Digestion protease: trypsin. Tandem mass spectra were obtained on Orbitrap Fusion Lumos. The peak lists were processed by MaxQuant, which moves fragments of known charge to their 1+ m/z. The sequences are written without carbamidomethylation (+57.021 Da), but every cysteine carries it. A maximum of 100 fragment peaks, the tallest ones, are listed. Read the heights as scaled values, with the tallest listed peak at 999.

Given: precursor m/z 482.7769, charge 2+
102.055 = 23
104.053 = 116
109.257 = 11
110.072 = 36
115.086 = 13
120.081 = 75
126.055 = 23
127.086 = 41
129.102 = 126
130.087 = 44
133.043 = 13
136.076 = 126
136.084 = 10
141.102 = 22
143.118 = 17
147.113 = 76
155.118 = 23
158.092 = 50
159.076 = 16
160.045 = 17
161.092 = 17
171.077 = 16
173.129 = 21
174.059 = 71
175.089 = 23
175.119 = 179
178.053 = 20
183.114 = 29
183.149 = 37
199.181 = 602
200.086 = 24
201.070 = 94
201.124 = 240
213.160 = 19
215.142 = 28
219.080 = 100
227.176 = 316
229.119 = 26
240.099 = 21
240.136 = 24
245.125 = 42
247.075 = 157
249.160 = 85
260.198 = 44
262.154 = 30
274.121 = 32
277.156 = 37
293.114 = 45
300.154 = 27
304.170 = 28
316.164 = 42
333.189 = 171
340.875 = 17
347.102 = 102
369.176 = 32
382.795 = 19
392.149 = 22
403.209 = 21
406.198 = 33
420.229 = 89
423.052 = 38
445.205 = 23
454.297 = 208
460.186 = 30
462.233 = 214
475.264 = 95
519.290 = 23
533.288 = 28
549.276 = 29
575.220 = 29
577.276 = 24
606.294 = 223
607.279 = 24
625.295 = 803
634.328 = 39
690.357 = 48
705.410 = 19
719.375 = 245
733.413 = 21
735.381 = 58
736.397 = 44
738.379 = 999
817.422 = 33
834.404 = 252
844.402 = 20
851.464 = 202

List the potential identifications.
1. LLIYTQ[+0.9840]GR, probability 0.95

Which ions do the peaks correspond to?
{"immonium Y": 136.076, "y(1)-NH3": 158.092, "y(1)": 175.119, "a(2)": 199.181, "b(2)": 227.176, "int(IY-CO)": 249.160, "int(IY)": 277.156, "y(4)-NH3": 445.205, "y(4)": 462.233, "y(5)-H2O": 607.279, "y(5)": 625.295, "b(6)": 733.413, "y(6)": 738.379, "y(7)": 851.464}